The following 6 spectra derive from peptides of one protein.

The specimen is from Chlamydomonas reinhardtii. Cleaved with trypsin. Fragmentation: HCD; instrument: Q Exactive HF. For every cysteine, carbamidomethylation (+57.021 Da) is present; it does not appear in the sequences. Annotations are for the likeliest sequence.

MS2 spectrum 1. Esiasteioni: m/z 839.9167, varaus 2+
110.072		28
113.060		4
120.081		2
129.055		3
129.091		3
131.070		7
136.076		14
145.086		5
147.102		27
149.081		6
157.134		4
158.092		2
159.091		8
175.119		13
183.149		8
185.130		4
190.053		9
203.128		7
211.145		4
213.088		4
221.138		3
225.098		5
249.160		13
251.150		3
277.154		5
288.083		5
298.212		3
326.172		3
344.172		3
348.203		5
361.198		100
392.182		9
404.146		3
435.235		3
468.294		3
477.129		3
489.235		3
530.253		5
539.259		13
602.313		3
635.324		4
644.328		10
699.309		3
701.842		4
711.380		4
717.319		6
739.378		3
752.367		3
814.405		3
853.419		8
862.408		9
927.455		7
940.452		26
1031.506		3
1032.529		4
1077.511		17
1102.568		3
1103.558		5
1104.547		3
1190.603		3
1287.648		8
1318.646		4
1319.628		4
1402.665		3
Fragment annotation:
y1	175.119
y2	361.198
y5	752.367
y6	853.419
y7	940.452
y8	1077.511
y8++	539.259
y9	1190.603
y10	1287.648
y10++	644.328
y11	1402.665
y11++	701.842
b2	277.154
b3	392.182
b4	489.235
b5	602.313
b6	739.378
b8	927.455
y1-NH3	158.092
y2-NH3	344.172
y8-H2O++	530.253
y10-H2O++	635.324
a2	249.160
a6	711.380
int(PL-CO)	183.149
int(PL)	211.145
int(DP)	213.088
int(HS)	225.098
int(LH)	251.150
int(DPL)	326.172
int(PLH)	348.203
int(PLHS)	435.235
imm. H	110.072
imm. Y	136.076
imm. W	159.091
Ranked matches:
#1 LYDPLHSTYLDWR - firm, 99%

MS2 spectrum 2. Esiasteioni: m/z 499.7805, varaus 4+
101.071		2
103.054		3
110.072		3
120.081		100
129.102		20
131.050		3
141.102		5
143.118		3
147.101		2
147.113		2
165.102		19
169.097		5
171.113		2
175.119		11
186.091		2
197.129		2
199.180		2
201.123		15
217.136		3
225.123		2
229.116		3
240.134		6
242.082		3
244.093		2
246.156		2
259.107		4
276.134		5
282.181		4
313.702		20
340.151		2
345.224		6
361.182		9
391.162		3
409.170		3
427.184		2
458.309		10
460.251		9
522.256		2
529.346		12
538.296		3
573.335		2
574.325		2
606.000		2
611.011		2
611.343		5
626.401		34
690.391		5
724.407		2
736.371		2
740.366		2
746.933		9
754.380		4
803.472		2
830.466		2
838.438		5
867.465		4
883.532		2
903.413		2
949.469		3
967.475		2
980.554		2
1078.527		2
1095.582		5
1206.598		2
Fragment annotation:
y1	175.119
y2	246.156
y3	345.224
y4	458.309
y5	529.346
y6	626.401
y6++	313.702
y8	883.532
y12++	690.391
y13++	746.933
y14++	803.472
y15+++	574.325
b2	276.134
b3	391.162
y9-H2O	980.554
b2-NH3	259.107
b15-NH3++	867.465
int(PA-CO)	141.102
int(VA-CO)	143.118
int(PA)	169.097
int(VA)	171.113
int(QD)	244.093
int(PAL)	282.181
imm. Q	101.071
imm. F	120.081
Ranked matches:
#1 FQDLLQRPDEKPALVAR - firm, 99%

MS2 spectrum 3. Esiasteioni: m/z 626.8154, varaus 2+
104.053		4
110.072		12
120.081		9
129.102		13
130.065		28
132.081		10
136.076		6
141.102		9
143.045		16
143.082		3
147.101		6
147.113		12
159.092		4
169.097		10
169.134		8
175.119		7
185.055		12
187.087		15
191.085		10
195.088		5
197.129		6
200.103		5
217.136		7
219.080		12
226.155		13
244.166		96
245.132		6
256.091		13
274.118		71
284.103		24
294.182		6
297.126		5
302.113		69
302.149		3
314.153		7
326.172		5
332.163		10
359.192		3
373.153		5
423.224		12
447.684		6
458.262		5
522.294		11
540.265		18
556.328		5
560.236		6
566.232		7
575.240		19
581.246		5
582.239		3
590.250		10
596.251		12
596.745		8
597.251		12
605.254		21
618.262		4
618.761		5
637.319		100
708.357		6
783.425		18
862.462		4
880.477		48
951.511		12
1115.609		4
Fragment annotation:
y1	147.113
y2	244.166
y3	359.192
y4	458.262
y7	783.425
y8	880.477
y9	951.511
b2	302.113
b3	373.153
y1-H2O	129.102
y2-H2O	226.155
y8-H2O	862.462
b2-H2O	284.103
a2	274.118
int(AP-CO)	141.102
int(AP)	169.097
int(PV-CO)	169.134
int(PV)	197.129
int(PPV)	294.182
int(PVE)	326.172
int(PPVE)	423.224
int(PPVEV)	522.294
int(PVEVD)	540.265
int(PPVEVD)	637.319
imm. W	159.092
Ranked matches:
#1 DWAPPVEVDPK - firm, 99%

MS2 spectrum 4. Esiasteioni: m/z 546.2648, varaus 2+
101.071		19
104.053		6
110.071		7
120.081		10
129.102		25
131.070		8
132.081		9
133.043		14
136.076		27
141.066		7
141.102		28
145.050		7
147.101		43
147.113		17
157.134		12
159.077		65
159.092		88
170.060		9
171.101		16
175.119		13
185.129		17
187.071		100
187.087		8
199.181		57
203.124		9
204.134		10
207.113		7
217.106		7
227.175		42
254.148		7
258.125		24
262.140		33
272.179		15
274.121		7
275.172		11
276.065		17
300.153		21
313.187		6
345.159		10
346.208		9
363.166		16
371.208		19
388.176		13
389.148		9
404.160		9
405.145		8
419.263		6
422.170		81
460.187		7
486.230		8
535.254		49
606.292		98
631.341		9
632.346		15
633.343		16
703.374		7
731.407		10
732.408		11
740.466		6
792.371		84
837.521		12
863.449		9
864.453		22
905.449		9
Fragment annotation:
y1	147.113
y2	262.140
y3	422.170
y4	535.254
y5	606.292
y6	792.371
y7	905.449
b2	187.071
b3	300.153
b4	486.230
y1-H2O	129.102
y3-H2O	404.160
y3-NH3	405.145
y6-NH3++	388.176
a2	159.077
int(AL-CO)	157.134
int(AL)	185.129
int(WA)	258.125
int(LC)	274.121
int(CD)	276.065
int(ALC)	345.159
int(ALW)	371.208
int(LCD)	389.148
int(ALCD)	460.187
imm. C(cam)	133.043
imm. W	159.092
Ranked matches:
#1 DALWALCDK - firm, 99%

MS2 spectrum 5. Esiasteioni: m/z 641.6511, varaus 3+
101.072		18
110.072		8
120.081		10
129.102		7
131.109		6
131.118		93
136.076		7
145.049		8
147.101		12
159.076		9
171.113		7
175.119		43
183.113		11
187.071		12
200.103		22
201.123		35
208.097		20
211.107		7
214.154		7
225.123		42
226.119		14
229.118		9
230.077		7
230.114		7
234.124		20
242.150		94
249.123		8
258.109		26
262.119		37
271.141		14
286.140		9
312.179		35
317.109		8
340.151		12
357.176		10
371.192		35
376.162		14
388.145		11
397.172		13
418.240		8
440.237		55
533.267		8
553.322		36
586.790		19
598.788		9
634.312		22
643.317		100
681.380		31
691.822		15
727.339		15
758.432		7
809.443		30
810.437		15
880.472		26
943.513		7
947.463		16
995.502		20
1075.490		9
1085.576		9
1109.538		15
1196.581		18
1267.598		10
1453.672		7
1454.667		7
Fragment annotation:
y1	175.119
y2	312.179
y3	440.237
y4	553.322
y5	681.380
y6	809.443
y7	880.472
y8	995.502
y9	1109.538
y10	1196.581
y10++	598.788
y11	1267.598
y11++	634.312
y12++	691.822
y13	1453.672
y13++	727.339
b2	242.150
b3	371.192
b2-NH3	225.123
a2	214.154
int(AS)	159.076
int(VA)	171.113
int(AD)	187.071
int(AQ)	200.103
int(EV-CO)	201.123
int(EV-H2O)	211.107
int(EV)	229.118
int(ND)	230.077
int(QE-CO)	230.114
int(QE)	258.109
int(VAD)	286.140
int(SND)	317.109
int(QEV)	357.176
int(DASN)	388.145
imm. Q	101.072
imm. H	110.072
y13 iso1	1454.667
Ranked matches:
#1 LQEVADASNDAQQIQHR - firm, 99%

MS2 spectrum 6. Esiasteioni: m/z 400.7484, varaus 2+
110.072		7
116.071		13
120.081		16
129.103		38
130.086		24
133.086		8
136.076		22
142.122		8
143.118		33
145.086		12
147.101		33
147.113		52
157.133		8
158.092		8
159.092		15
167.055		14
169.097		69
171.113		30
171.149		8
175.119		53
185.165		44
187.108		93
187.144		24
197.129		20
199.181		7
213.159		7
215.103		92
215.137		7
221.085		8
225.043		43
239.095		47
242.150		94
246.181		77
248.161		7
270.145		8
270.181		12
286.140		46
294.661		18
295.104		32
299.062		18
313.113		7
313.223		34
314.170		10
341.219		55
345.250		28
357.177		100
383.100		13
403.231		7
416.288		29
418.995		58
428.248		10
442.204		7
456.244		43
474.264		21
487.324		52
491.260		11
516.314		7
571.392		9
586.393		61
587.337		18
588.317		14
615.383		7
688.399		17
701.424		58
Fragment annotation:
y1	147.113
y2	246.181
y3	345.250
y4	416.288
y5	487.324
y6	586.393
y7	701.424
b2	215.103
b3	314.170
b5	456.244
y1-H2O	129.103
y1-NH3	130.086
a2	187.108
a5	428.248
int(VAA)	242.150
int(AVV)	270.181
int(DVA)	286.140
int(VAAV)	341.219
int(DVAA)	357.177
Ranked matches:
#1 VDVAAVVK - firm, 99%

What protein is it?
Central pair complex 1 (CPC1, Q6J4H1).